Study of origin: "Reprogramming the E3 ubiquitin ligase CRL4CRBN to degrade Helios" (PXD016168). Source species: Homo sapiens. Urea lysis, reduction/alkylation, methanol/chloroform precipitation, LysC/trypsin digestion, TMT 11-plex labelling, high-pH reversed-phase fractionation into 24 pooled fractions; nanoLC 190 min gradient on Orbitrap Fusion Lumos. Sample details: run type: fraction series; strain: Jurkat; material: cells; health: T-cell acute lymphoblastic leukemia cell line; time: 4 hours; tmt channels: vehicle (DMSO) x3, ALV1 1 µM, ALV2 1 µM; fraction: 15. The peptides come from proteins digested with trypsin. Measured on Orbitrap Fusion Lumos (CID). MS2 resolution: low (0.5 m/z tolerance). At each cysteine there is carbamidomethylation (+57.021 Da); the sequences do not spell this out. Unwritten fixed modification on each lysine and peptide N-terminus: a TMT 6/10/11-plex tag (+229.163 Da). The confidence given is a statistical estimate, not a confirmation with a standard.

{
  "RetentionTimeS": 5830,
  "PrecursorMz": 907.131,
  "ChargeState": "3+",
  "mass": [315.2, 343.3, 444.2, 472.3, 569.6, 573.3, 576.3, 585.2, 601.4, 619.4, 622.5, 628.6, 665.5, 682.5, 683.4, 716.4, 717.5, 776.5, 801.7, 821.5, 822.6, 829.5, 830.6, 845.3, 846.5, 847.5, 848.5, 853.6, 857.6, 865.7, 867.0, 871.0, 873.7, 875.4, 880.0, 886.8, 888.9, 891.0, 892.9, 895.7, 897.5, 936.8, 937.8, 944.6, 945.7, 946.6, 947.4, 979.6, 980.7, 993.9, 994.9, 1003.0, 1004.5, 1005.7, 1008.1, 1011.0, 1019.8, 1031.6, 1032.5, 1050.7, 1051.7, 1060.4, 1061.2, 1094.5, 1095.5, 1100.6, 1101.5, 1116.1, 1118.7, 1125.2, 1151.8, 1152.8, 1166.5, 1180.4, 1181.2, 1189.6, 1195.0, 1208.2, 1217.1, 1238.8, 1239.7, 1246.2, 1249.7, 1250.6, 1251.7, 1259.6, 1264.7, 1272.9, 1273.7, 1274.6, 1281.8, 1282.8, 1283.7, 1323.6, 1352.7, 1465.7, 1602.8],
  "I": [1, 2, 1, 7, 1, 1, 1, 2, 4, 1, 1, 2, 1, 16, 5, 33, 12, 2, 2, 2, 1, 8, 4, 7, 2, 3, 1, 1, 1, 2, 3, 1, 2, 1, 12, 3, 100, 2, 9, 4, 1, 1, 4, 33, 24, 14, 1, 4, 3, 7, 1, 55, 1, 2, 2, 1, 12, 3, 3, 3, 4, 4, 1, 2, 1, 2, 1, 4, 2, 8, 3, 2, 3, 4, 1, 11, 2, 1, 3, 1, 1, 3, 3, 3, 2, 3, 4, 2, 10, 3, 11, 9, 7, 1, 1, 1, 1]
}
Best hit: LEEDIS(fo)SSMTNSTAASRPPVTLR (prob. 85%); alternatively something unlisted (prob. 15%)
Elemental formula: C110[13C]4H192N31[15N]O42S; Monoisotopic mass: 2718.3697 Da; Explained intensity: 60%; Backbone bonds with an ion: 10 of 22; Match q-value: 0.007; From protein: Poly(rC)-binding protein 2 (PCBP2, Q15366); Residues: 79-101; Organism: Homo sapiens; Measured neutral mass: 2718.371 Da
Marked peaks:
343.3: b1
472.3: b2
601.4: b3
682.5: y6
683.4: y6 isotope
716.4: b4
717.5: b4 isotope
829.5: b5
830.6: b5 isotope
845.3: y16++
888.9: y17++ or b15-H2O++
944.6: b6
945.7: b6 isotope
979.6: y9-NH3
1003.0: y19++
1019.8: b17++
1031.6: b7
1032.5: b7 isotope
1050.7: y10-NH3
1118.7: b8
1249.7: b9